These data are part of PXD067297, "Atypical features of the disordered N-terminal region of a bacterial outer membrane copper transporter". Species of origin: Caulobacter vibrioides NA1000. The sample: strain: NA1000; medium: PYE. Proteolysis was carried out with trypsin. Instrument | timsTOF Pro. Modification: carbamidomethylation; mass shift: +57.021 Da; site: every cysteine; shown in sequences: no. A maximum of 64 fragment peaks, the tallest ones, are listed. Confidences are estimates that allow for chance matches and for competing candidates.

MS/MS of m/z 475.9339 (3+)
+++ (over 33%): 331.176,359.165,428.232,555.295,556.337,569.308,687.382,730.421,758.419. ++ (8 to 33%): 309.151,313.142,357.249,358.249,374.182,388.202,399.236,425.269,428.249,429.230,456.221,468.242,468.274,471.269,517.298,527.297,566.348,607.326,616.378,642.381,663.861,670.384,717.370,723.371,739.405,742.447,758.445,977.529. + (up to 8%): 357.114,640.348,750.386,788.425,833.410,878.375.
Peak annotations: 357.249: y3, 456.221: internal PPGGF, 468.274: y4-NH3, 527.297: a6, 555.295: b6, 556.337: y5, 569.308: internal PPGGFI, 663.861: y13^2, 687.382: y6, 739.405: b8, 758.419: y7
Top hit: VPPGGFIAMAQPLK
Match confidence: 0.90
Next best: nothing close
Modifications: none
Chemical formula: C67H108N16O16S
Precursor error: -3.6 ppm
Intensity explained: 47%
Cleavages seen: 6 of 13
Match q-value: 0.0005
Species: Caulobacter vibrioides
Order not fixed by the main ion series: P2-F6, A10-Q11, P12-K14